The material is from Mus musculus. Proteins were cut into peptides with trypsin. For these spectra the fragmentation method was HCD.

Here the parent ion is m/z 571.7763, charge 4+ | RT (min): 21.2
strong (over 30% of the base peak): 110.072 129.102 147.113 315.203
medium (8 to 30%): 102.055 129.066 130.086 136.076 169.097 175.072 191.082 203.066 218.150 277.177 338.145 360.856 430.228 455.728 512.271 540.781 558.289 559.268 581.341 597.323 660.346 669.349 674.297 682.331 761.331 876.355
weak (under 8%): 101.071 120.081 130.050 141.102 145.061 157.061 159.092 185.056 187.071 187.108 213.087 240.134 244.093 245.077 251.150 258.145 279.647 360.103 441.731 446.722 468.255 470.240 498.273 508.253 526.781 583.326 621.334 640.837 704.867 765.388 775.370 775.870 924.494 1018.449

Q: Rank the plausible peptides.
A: RSNSKAEHLGLSGADSDEDPAK (prob. 99%)

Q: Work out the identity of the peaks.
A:
- int. GA-CO, 101.07
- imm(E), 102.06
- imm(H), 110.07
- int. GA, 129.07
- y1-H2O, 129.10
- y1-NH3, 130.09
- int. PA-CO, 141.10
- int. SG, 145.06
- y1, 147.11
- int. PA, 169.10
- int. DS-CO, 175.07
- int. DS-H2O, 185.06
- int. AD, 187.07
- int. DS, 203.07
- int. DP, 213.09
- y2, 218.15
- int. GLS-H2O, 240.13
- int. GAD, 244.09
- int. DE, 245.08
- int. HL, 251.15
- int. GLS, 258.15
- y3, 315.20
- int. AEH, 338.15
- int. DED, 360.10
- b10^3+, 360.86
- y4, 430.23
- b8-H2O^2+, 446.72
- b8^2+, 455.73
- b9^2+, 512.27
- b10^2+, 540.78
- y5, 559.27
- b11^2+, 597.32
- b12^2+, 640.84
- b13-H2O^2+, 660.35
- b13^2+, 669.35
- y6, 674.30
- b14^2+, 704.87
- y7, 761.33
- y8, 876.36

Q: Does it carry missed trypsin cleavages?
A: 2, located after R1 and K5.

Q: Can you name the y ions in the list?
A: y1, y2, y3, y4, y5, y6, y7 and y8.

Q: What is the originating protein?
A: Protein cordon-bleu (Cobl, Q5NBX1), residues 257 to 278.

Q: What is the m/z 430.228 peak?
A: The ion y4 gives the peak at m/z 430.228; it corresponds to the last 4 residues (DPAK), charge 1+.